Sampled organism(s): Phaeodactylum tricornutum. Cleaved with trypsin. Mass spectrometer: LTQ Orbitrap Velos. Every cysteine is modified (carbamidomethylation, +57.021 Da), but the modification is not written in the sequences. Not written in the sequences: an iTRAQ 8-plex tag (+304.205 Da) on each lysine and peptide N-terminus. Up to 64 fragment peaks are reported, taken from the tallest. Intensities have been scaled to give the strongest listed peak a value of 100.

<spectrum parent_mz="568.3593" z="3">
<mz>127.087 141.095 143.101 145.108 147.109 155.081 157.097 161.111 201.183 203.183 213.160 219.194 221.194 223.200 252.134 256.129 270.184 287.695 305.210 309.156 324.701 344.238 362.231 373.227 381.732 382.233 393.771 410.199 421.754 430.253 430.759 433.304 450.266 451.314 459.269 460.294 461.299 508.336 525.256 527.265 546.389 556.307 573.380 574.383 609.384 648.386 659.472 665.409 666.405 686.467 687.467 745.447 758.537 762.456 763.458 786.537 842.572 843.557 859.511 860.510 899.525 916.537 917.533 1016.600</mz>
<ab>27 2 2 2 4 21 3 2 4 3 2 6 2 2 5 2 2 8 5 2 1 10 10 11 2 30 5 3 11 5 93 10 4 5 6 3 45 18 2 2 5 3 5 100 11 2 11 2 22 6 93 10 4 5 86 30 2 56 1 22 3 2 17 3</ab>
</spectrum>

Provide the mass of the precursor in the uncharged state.
It is 1702.056 Da, since (m/z − 1.00728) × 3 gives that value.

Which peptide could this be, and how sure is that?
GVLLVGPPGTGK
Conf.: high

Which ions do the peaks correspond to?
int(GP-CO) = 127.087 | int(GP) = 155.081 | int(VG) = 157.097 | int(VL) = 213.160 | int(GPP) = 252.134 | int(PGT) = 256.129 | whole tag = 305.210 | int(GPPG) = 309.156 | y4-H2O++ = 324.701 | b1 = 362.231 | y5-H2O++ = 373.227 | y5++ = 382.233 | int(PPGTG) = 410.199 | y6-H2O++ = 421.754 | y6++ = 430.759 | a2 = 433.304 | y7-H2O++ = 450.266 | y1 = 451.314 | y7++ = 459.269 | b2 = 461.299 | y2 = 508.336 | a3 = 546.389 | b3 = 574.383 | y3 = 609.384 | a4 = 659.472 | y4 = 666.405 | b4 = 687.467 | y5-H2O = 745.447 | a5 = 758.537 | y5 = 763.458 | b5 = 786.537 | b6 = 843.557 | y6 = 860.510 | y7-H2O = 899.525 | y7 = 917.533 | y8 = 1016.600

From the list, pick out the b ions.
b1, b2, b3, b4, b5 and b6.

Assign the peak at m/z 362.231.
m/z 362.231 is assigned as b1, that is, the first residue (G), charge 1+.